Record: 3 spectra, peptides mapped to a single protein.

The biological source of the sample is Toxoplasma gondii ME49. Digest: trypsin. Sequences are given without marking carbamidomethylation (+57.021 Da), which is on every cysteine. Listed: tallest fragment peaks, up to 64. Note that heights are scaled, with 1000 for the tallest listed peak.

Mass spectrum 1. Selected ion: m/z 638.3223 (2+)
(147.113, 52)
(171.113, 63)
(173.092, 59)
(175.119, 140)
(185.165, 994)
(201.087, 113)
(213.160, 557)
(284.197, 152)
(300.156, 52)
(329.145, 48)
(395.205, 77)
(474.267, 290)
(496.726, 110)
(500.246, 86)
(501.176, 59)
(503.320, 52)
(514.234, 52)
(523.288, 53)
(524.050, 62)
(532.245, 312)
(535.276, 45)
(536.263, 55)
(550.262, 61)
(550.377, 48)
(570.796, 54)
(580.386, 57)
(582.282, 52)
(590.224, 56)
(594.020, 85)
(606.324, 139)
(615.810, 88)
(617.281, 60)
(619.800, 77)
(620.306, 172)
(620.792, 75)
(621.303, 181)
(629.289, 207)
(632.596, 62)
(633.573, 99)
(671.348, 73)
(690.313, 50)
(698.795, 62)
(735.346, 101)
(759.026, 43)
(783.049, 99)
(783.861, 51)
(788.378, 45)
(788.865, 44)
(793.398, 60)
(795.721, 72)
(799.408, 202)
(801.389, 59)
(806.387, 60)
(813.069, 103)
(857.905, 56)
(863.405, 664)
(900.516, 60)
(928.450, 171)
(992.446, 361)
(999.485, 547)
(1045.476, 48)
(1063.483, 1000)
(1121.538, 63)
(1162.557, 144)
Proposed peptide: IVAEGANM[Oxidation]PTTR
Reliability: firm, 99%
Labelled peaks:
y10 1063.483
a2 185.165
y8 863.405
b2 213.160
y10-CH4SO 999.485
y9 992.446
y10²⁺ 532.245
y4 474.267
y8-CH4SO 799.408
y5 621.303
y9-CH4SO 928.450
b3 284.197
y11 1162.557
y1 175.119
precursor-CH4SO²⁺ 606.324
int AE 201.087
y9²⁺ 496.726
y6 735.346
y10-CH4SO²⁺ 500.246
y6-CH4SO 671.348
int VA 171.113
y7 806.387
int AE-CO 173.092
b6-H2O 523.288
int VAE 300.156
int AEGA 329.145
y10-H2O 1045.476
y7-H2O 788.378

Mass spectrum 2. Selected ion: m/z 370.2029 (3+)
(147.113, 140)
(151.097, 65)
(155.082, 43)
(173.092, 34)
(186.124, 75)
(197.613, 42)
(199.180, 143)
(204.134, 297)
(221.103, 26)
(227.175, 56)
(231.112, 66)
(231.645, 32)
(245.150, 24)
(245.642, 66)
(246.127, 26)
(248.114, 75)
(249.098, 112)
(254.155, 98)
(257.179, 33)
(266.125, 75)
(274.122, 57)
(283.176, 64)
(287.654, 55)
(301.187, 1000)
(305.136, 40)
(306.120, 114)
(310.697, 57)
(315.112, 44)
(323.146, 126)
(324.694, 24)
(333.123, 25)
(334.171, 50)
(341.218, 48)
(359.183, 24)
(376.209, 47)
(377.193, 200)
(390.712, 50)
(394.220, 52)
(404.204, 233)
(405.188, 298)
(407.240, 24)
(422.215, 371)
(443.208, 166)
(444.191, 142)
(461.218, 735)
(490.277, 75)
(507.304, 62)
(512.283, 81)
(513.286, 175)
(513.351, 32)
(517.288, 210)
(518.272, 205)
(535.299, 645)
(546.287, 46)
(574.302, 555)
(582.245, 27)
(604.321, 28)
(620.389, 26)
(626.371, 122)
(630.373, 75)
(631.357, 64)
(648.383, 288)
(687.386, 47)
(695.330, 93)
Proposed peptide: QHGVILCPGK
Reliability: firm, 99%
Labelled peaks:
y3 301.187
y4 461.218
b5 535.299
y5 574.302
b4 422.215
b4-NH3 405.188
y2 204.134
b6 648.383
b4-H2O 404.204
b5-H2O 517.288
b5-NH3 518.272
y4-H2O 443.208
int IL-CO 199.180
y4-NH3 444.191
y1 147.113
b3 323.146
b3-NH3 306.120
b2-NH3 249.098
b2 266.125
b6-H2O 630.373
y2-H2O 186.124
b2-H2O 248.114
y4²⁺ 231.112
y3²⁺ 151.097
y3-H2O 283.176
b6-NH3 631.357
a5 507.304
int LC 274.122
int IL 227.175
y5²⁺ 287.654
a4 394.220
y6 687.386
int CPG 315.112
int PG 155.082
b3-H2O 305.136
int LC-CO 246.127
a6 620.389
b6²⁺ 324.694
int HGVI 407.240

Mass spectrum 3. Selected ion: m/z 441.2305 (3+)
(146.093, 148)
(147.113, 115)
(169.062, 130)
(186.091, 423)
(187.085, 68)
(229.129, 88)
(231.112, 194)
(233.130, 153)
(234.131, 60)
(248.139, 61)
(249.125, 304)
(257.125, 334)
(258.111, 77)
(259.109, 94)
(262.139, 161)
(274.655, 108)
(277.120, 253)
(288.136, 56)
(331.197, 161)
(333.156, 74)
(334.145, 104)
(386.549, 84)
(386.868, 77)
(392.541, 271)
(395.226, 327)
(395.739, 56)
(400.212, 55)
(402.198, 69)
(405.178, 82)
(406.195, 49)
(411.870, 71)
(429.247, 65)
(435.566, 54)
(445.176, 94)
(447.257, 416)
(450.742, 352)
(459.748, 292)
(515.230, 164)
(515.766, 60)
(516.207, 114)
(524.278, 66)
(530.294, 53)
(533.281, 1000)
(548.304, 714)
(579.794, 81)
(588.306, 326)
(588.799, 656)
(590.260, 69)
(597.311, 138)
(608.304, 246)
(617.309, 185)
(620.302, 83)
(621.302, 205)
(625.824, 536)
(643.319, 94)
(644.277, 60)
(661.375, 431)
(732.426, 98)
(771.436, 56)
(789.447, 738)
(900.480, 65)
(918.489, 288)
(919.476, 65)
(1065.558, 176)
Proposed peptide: AGQFEGALTGKDK
Reliability: firm, 99%
Labelled peaks:
y10²⁺ 533.281
y8 789.447
y5 548.304
y11-NH3²⁺ 588.799
y12²⁺ 625.824
y4 447.257
y9-H2O²⁺ 450.742
b3 257.125
y8²⁺ 395.226
y11-H2O²⁺ 588.306
int FE-CO 249.125
y9²⁺ 459.748
y9 918.489
int FE 277.120
y12-NH3²⁺ 617.309
y10 1065.558
b5-H2O 515.230
y2 262.139
y6²⁺ 331.197
y11²⁺ 597.311
y1 147.113
b5-NH3 516.207
y5²⁺ 274.655
y7 732.426
int FE-H2O 259.109
a3 229.129
int QFE 405.178
int EGA 258.111
int GQF 333.156
b6 590.260
int TGKD 402.198
y10-H2O²⁺ 524.278
y9-H2O 900.480
y4-H2O 429.247
y8-H2O 771.436
y5-H2O 530.294

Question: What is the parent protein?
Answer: glutamate dehydrogenase (NADP(+)) (TGME49_293180, A0A125YZM4).

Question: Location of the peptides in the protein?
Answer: AGQFEGALTGKDK (313-325), IVAEGANMPTTR (471-482), QHGVILCPGK (490-499).

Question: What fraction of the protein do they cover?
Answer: 6%, that is 35 of 578 residues.